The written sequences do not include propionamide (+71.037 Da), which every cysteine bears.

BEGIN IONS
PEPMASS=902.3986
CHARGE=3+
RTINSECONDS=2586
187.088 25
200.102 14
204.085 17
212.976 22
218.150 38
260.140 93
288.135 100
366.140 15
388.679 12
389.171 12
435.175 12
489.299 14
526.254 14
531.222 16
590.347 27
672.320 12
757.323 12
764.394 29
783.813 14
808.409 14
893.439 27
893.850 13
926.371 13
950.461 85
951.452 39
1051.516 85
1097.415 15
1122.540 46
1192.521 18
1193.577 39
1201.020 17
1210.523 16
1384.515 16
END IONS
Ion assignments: 218.150: y2; 489.299: y5; 590.347: y6; 764.394: y7; 893.439: y8; 950.461: y9; 1051.516: y10; 526.254: y10^2; 1122.540: y11; 1193.577: y12; 288.135: b2; 531.222: b4; 1201.020: y22-NH3^2; 783.813: b13-NH3^2; 260.140: a2; 200.102: internal AQ
Match: TWQDCDYKDSAQAATGECTATVAK
P(correct): 90%
Modified residues: only the fixed ones
Chemical formula: C112H173N31O43S2
Calculated monoisotopic mass: 2704.1745 Da
Bonds covered: 11 of 23
Protein's organism: Bos taurus
Observed mass: 2704.174 Da
Order taken from the database: T1-W2, Q3-D4, C5-Q12, A20-V22, A23-K24

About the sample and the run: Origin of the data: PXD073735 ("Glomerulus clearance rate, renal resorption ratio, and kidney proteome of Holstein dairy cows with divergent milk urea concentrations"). The biological source of the sample is Bos taurus. Experimental condition: strain: German Holstein; material: kidney cortex and medulla; medium: total mixed ration, 15% crude protein. Cleavage enzyme: trypsin. Instrument for these spectra: Q Exactive HF.